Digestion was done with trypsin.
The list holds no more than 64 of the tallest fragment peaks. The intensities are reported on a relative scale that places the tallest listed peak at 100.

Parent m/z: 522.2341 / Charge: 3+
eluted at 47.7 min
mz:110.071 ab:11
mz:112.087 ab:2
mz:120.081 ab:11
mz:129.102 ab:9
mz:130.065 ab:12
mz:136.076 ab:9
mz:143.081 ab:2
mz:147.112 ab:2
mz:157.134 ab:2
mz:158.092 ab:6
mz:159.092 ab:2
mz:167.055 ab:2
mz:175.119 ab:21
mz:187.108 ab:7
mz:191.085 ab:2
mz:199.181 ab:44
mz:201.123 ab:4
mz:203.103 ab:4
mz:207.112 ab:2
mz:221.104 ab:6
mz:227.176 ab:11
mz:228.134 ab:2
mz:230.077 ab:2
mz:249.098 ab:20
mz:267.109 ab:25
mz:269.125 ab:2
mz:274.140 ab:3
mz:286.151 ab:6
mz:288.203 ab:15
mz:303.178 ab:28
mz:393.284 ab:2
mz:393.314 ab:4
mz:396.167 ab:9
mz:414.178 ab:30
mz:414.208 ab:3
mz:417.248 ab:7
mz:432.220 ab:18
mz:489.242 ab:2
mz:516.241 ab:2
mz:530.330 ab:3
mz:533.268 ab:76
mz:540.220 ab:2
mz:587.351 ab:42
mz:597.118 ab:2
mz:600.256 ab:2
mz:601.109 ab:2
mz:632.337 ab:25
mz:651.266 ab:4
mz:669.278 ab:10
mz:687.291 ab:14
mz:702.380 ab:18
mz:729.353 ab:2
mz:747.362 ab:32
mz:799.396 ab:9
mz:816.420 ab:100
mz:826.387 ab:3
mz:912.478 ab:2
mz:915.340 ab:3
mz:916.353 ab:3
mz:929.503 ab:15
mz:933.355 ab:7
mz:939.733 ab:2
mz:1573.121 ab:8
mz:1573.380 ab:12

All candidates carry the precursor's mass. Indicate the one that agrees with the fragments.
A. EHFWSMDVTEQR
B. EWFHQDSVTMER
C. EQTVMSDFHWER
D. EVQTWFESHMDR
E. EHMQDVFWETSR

A, that is, EHFWSMDVTEQR.

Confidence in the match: high, 99%
Fragment matches:
immonium H: 110.07
immonium R-NH3: 112.09
immonium F: 120.08
y1-NH3: 158.09
immonium W: 159.09
y1: 175.12
int(VT): 201.12
b2-H2O: 249.10
b2: 267.11
y2-NH3: 286.15
y2: 303.18
b3-H2O: 396.17
b3: 414.18
y3-H2O: 414.21
y3: 432.22
y4-NH3: 516.24
y4: 533.27
b4: 600.26
y5: 632.34
b5-H2O: 669.28
b5: 687.29
y6-H2O: 729.35
y6: 747.36
b7-H2O: 915.34
b7: 933.36
Further peaks fit a co-eluting peptide: LLNDGLELR, 2+, precursor 521.80. Ions: b2 227.18, y2 288.20, y3 417.25, y4 530.33, y5 587.35, y6 702.38, y7 816.42, y8 929.50